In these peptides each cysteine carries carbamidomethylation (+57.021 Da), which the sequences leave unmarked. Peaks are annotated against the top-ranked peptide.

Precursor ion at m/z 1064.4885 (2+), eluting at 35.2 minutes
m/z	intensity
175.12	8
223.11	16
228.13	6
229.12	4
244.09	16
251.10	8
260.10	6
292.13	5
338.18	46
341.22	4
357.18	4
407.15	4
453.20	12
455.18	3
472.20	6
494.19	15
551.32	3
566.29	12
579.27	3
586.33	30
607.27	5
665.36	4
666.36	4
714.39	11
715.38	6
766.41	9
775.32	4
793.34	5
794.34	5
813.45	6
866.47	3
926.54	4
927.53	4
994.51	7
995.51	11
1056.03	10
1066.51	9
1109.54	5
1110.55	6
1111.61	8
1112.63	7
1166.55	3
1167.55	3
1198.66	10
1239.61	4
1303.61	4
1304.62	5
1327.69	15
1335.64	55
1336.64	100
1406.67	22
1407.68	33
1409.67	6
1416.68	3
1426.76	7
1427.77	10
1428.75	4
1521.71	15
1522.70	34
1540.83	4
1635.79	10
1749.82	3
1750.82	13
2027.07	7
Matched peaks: 175.12 (y1); 338.18 (y2); 453.20 (y3); 566.29 (y4); 665.36 (y5); 766.41 (y6); 994.51 (y8); 1109.54 (y9); 1335.64 (y11); 1406.67 (y12); 1521.71 (y13); 1749.82 (y15); 251.10 (b2); 494.19 (b4); 607.27 (b5); 793.34 (b7); 775.32 (b7-H2O); 223.11 (a2); 579.27 (a5); 357.18 (int(QDL)); 407.15 (int(YQD)); 472.20 (int(QDLD)); 794.34 (b7 isotope); 1110.55 (y9 isotope); 1407.68 (y12 isotope)
Possible sequences:
1. SYQDLDAPEDEVTVIDYR: 99%
Formula: C92H138N22O36
Theoretical neutral mass: 2126.9644 Da
Matched intensity: 44%
Measured neutral mass: 2126.962 Da

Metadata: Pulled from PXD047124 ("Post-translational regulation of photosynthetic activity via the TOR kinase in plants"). The analysed material came from Nicotiana benthamiana. Sample conditions: material: leaf; treatment: vehicle (DMSO). Peptides were produced with trypsin as the protease. Instrument used: Q Exactive. Fragmentation used: HCD.